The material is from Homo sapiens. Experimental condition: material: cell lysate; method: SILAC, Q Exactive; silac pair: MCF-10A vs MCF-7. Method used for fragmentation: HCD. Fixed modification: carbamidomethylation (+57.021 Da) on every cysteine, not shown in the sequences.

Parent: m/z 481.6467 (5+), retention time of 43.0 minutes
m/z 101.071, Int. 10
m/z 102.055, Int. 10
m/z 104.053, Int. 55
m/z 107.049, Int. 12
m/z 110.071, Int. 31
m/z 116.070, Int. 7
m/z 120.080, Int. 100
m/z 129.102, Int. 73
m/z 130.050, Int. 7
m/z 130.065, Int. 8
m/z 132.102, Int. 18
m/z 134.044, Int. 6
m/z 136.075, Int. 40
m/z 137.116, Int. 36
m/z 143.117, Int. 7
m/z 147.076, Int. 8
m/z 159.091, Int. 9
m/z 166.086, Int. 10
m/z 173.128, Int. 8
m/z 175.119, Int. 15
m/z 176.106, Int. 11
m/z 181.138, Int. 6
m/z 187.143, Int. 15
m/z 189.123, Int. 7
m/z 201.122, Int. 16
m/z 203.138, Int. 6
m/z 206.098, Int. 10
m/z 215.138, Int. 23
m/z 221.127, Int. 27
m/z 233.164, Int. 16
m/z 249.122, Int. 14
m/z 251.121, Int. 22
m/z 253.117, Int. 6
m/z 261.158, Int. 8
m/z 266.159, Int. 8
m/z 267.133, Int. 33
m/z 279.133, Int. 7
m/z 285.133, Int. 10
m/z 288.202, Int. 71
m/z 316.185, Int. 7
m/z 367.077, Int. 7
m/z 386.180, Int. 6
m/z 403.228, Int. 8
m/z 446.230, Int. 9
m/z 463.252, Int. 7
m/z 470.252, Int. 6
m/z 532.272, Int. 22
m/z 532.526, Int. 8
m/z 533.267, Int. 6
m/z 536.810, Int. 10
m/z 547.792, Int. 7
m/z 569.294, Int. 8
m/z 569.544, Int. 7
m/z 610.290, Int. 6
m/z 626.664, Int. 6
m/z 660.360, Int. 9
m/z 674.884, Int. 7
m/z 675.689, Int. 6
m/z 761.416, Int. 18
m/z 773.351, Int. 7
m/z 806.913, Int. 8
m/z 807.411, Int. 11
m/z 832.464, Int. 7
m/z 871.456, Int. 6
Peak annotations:
- 120.080: F immonium
- 288.202: y2
- 104.053: M immonium
- 136.075: Y immonium
- 110.071: H immonium
- 221.127: int. FT-CO
- 215.138: int. LT
- 532.272: y4
- 251.121: a2
- 761.416: y6
- 175.119: y1
- 187.143: int. LT-CO
- 249.122: int. FT
- 807.411: y14(2+) iso1
- 102.055: E immonium
- 285.133: int. FH
- 660.360: y5
- 266.159: int. HK
- 403.228: y3
- 806.913: y14(2+)
- 547.792: y9(2+)
- 626.664: y16(3+)
- 675.689: y17(3+)
- 386.180: int. TFH
Proposed sequence: MFTFHKFAGDKGYLTKEDLR
Assignment confidence: 0.99
Mods: none; Chemical formula: C111H166N28O30S; Theoretical neutral mass: 2403.2045 Da; Mass error: -3.1 ppm; Cleavages seen: 10 of 19; Organism: Homo sapiens; Observed mass: 2403.197 Da